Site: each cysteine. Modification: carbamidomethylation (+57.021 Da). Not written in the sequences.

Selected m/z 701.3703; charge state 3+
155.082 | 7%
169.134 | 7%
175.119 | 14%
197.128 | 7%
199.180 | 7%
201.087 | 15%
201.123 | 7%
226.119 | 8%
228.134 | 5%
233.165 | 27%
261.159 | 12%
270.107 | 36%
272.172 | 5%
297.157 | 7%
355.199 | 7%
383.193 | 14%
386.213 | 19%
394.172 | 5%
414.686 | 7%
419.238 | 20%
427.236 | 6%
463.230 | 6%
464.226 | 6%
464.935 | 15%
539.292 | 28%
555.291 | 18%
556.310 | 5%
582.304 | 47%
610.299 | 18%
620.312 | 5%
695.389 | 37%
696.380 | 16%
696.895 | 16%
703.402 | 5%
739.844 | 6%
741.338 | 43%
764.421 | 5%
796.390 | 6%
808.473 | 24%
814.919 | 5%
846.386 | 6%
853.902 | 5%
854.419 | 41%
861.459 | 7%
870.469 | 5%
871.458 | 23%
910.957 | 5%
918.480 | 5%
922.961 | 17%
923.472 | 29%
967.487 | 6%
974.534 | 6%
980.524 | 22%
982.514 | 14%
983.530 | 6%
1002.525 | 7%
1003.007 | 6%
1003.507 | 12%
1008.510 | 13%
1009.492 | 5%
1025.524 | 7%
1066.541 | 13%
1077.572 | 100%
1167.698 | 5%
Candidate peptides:
1. PVHEFMLK[Carbamyl]PGDLLYFPR | firm
Modified residues: carbamylation on K8
Chemical formula: C100H148N24O24S
Monoisotopic mass: 2101.0819 Da
Precursor error: +3.4 ppm
Cleavages seen: 13 of 16
Source protein: Ribosomal oxygenase 2 (RIOX2, Q8IUF8)
Residues: 220-236
Observed mass: 2101.089 Da
Stretches of unproven order: P1-V2, H3-E4, G10-D11
Annotation: 155.082 is int(PG), 169.134 is a2, 175.119 is y1, 197.128 is b2, 270.107 is int(PGD), 272.172 is y2, 383.193 is int(PGDL), 419.238 is y3, 463.230 is b4, 539.292 is y9++, 582.304 is y4, 610.299 is b5, 695.389 is y5, 741.338 is b6, 808.473 is y6, 854.419 is b7, 980.524 is y8, 1025.524 is b8, 1077.572 is y9

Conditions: Species of origin: Homo sapiens. The sample: strain: LoVo. Digest: trypsin. Fragmentation was carried out by HCD.